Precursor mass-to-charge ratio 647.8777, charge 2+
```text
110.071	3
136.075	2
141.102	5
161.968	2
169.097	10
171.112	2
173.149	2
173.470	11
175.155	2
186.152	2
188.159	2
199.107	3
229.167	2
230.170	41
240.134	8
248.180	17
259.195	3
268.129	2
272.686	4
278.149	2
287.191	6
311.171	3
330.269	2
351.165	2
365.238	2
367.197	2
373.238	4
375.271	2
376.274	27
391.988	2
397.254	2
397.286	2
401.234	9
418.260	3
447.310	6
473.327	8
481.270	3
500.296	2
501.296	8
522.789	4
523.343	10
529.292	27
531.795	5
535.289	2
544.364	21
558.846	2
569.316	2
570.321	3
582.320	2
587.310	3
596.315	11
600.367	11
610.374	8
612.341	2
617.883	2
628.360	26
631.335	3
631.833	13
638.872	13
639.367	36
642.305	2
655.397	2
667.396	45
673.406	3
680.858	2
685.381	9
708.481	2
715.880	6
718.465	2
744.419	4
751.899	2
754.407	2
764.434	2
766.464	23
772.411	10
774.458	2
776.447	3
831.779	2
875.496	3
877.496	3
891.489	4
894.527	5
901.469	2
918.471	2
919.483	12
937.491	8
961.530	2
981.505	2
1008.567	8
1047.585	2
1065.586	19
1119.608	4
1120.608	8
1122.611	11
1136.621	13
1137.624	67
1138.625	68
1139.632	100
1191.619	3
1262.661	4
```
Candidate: [TMT6plex]-GNQVGSFK[TMT6plex]
Estimated probability: 0.99
Monoisotopic mass: 1293.7447 Da; Precursor error: -3.0 ppm; Backbone bonds with an ion: 7 of 7; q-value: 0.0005; From protein: Eukaryotic translation initiation factor 3 subunit B (PRT1, G0RXS6); Taxon: Chaetomium thermophilum; Order not shown by the fragments: none
Fragment assignments: 376.274 [y1] | 523.343 [y2] | 610.374 [y3] | 667.396 [y4] | 766.464 [y5] | 894.527 [y6] | 1008.567 [y7] | 287.191 [b1] | 401.234 [b2] | 529.292 [b3] | 628.360 [b4] | 685.381 [b5] | 772.411 [b6] | 919.483 [b7] | 877.496 [y6-NH3] | 754.407 [b6-H2O] | 901.469 [b7-H2O] | 259.195 [a1] | 373.238 [a2] | 501.296 [a3] | 600.367 [a4] | 744.419 [a6] | 891.489 [a7] | 638.872 [precursor-H2O²⁺] | 639.367 [precursor-NH3²⁺] | 230.170 [whole tag]

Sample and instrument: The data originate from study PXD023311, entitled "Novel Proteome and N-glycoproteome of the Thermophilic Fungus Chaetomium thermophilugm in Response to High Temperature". Species sampled: Thermochaetoides thermophila. Sample conditions: strain: CGMCC 3.17990; material: mycelium; medium: CCM medium; time: 3 days growth; temperature: 30, 50 and 55 °C mixed in one TMT set; fraction: 16. The proteins had been digested by trypsin. Data were collected with HCD fragmentation on Q Exactive Plus.